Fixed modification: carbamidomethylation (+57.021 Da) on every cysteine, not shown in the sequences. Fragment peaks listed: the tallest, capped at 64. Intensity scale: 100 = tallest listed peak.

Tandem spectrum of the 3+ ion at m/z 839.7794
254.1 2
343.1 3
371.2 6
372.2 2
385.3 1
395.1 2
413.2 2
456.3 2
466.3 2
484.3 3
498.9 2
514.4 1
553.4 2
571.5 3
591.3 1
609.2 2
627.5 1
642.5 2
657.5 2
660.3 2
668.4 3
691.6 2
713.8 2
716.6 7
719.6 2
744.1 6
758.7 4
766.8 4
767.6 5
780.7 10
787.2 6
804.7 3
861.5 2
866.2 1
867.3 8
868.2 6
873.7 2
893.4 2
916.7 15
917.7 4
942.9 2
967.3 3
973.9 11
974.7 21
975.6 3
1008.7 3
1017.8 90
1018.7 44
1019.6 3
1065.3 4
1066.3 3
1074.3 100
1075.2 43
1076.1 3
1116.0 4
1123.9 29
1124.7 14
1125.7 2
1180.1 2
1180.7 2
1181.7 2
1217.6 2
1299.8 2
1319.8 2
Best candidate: ASLVLSDVSLTITEVQYHDWIK (99%)
PTMs: none
Calculated mass: 2516.3163 Da
Error: +0.0 ppm
Share of listed intensity explained: 55%
Bonds covered: 9 of 21
Explained peaks:
861.5: y6
766.8: y12²⁺
867.3: y14²⁺ +SL
916.7: y15²⁺ +V
973.9: y16²⁺ +D
1017.8: y17²⁺ +S
1074.3: y18²⁺ +L
1123.9: y19²⁺ +V
1180.1: y20²⁺ +L
787.2: y20³⁺
371.2: b4
484.3: b5 +L
571.5: b6 +S
1008.7: y17-H2O²⁺
254.1: b3-H2O
668.4: b7-H2O
372.2: b4 M+1

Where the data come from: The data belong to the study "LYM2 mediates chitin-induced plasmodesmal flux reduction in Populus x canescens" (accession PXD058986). The analysed material came from Populus tremula x Populus alba. Leaf extract chitin magnetic-bead pull-down, SDS-PAGE, excised gel region in-gel trypsin digest, C18 stage tip; nanoLC on Acclaim PepMap RSLC, Orbitrap Velos Pro, data-dependent top15 CID in ion trap (MaxQuant peak lists). Sample conditions: strain: INRA 717-1B4; material: leaf; extract: chitin bead affinity pull-down, SDS-PAGE gel slice in-gel tryptic digest. Enzymatic digestion was performed using trypsin. The mass spectrometer used for acquisition was LTQ Orbitrap Velos. Fragment masses are of low resolution, good to about 0.5 m/z.